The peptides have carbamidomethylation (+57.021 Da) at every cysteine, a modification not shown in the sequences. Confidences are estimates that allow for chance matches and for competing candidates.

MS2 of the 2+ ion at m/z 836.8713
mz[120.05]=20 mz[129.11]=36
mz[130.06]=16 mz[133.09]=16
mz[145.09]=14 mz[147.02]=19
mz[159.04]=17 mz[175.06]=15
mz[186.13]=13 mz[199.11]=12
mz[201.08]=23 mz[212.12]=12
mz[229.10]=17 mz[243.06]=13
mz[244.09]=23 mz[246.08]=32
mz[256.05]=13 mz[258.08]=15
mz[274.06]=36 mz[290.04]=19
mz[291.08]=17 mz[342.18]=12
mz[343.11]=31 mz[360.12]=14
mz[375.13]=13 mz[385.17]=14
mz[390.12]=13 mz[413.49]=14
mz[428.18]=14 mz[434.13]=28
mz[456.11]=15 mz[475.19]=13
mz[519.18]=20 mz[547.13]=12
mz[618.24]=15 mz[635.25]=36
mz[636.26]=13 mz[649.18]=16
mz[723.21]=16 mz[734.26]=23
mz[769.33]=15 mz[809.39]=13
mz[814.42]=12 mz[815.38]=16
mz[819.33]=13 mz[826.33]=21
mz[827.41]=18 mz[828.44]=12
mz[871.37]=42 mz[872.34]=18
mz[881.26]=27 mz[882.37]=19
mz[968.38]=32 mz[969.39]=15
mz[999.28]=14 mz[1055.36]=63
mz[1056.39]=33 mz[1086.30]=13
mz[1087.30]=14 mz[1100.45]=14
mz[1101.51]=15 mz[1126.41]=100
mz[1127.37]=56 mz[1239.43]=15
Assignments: 147.02 [y1 +K] | 246.08 [y2 +V] | 360.12 [y3 +N] | 475.19 [y4 +D] | 635.25 [y5 +C] | 734.26 [y6 +V] | 881.26 [y7 +F] | 968.38 [y8 +S] | 1055.36 [y9 +S] | 1126.41 [y10 +A] | 1239.43 [y11 +I] | 145.09 [b2 +SG] | 274.06 [b3 +E] | 434.13 [b4 +C] | 547.13 [b5 +I] | 618.24 [b6 +A] | 129.11 [y1-18] | 229.10 [y2-17] | 342.18 [y3-18] | 343.11 [y3-17] | 256.05 [b3-18] | 519.18 [a5] | 120.05 [imm F] | 636.26 [y5 isotope] | 882.37 [y7 isotope] | 969.39 [y8 isotope] | 1056.39 [y9 isotope] | 1127.37 [y10 isotope]
Top candidate: SGECIASSFVCDNVK
Est. probability: 99%
Modified residues: only the fixed ones
Formula: C68H109N19O26S2
Theoretical neutral mass: 1671.7233 Da
Error: +2.9 ppm
Explained intensity: 57%
Bonds covered: 13 of 14
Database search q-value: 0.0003
From protein: MAM and LDL-receptor class A domain-containing protein 1-like (A0A913XHN7)
Protein positions: 6438-6452
Order not fixed by the main ion series: S1-G2

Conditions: The origin of the sample is Exaiptasia diaphana. Experimental condition: material: host tissue fraction (symbionts removed). Proteolysis was carried out with trypsin. Mass spectrometer Orbitrap Fusion Lumos, fragmentation HCD. Fragments were measured at unit resolution, so match them within 0.5 m/z.